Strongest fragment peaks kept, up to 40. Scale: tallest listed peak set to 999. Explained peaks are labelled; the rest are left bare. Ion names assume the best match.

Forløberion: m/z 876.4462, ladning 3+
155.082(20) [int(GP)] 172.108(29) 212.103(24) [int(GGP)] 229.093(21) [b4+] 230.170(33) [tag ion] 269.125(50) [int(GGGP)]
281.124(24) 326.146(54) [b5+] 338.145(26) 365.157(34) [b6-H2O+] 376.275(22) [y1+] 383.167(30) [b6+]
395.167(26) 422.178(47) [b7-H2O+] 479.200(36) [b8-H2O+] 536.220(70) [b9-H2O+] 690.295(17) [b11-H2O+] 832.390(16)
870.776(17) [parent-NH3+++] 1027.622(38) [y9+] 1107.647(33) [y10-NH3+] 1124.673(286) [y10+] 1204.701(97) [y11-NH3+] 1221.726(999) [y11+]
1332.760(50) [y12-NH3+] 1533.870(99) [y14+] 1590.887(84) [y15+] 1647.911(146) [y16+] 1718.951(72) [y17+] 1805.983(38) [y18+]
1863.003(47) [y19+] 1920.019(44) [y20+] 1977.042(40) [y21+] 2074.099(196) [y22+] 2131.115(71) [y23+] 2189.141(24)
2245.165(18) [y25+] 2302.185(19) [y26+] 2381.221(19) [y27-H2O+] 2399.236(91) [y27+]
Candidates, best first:
- GGGGPGGGGPGGGSAGGPSQPPGGGGPGIRK[TMT6plex] (prob. 99%)
PTMs: a TMT 6/10/11-plex tag on K31 | Chemical formula: C106[13C]4H176N37[15N]O37 | Theoretical neutral mass: 2626.3163 Da | Intensity explained: 95% | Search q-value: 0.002 | From protein: Far upstream element-binding protein 2 (KHSRP, Q92945) | Taxon: Homo sapiens | Measured neutral mass: 2626.317 Da

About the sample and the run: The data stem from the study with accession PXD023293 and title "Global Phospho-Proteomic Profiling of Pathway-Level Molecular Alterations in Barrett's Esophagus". Taxon: Homo sapiens. Experimental condition: material: esophageal biopsy; multiplexed: Barrett's esophagus, paired adjacent normal and non-Barrett's control biopsies. The proteins had been digested by trypsin. Mass spectrometer: Q Exactive HF-X. These are deconvoluted peaks, so an ion of higher charge, the precursor included, can appear at its 1+ m/z.